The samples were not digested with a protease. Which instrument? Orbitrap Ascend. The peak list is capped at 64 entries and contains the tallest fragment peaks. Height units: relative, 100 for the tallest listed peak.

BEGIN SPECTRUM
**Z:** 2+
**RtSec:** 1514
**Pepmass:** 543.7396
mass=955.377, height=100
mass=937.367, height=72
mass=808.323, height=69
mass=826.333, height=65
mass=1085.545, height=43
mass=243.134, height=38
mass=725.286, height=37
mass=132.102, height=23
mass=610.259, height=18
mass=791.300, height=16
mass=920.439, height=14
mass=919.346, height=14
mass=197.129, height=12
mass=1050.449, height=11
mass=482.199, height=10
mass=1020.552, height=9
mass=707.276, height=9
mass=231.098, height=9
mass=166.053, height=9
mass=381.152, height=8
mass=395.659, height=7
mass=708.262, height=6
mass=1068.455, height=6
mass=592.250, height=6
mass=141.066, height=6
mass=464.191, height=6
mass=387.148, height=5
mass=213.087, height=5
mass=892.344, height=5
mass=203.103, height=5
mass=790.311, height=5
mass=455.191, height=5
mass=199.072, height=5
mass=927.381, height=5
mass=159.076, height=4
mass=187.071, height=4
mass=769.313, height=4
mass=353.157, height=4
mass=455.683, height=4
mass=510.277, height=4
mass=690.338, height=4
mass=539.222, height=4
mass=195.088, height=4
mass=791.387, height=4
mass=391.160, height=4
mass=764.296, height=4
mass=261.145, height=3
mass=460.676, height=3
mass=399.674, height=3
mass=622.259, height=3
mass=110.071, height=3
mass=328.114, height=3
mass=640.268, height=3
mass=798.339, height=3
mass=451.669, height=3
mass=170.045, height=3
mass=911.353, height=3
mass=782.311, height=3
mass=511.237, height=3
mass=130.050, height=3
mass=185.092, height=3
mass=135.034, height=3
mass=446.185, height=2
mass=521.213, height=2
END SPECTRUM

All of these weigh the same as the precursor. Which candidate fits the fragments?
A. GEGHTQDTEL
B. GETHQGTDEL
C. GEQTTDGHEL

A
Matched b and y ion counts: 9 for A, 6 for B and 5 for C.

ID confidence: 99%
Ion assignments: Imm-H 110.071; y1 132.102; a2 159.076; b2 187.071; int. GH 195.088; int. TE-CO 203.103; int. TE-H2O 213.087; int. TE 231.098; y2-H2O 243.134; y2 261.145; a4 353.157; b4 381.152; int. TQDT 446.185; b5-H2O 464.191; b5 482.199; b6-H2O 592.250; b6 610.259; b7-H2O 707.276; b7-NH3 708.262; b7 725.286; a8 798.339; b8-H2O 808.323; b8 826.333; a9 927.381; b9-H2O 937.367; b9 955.377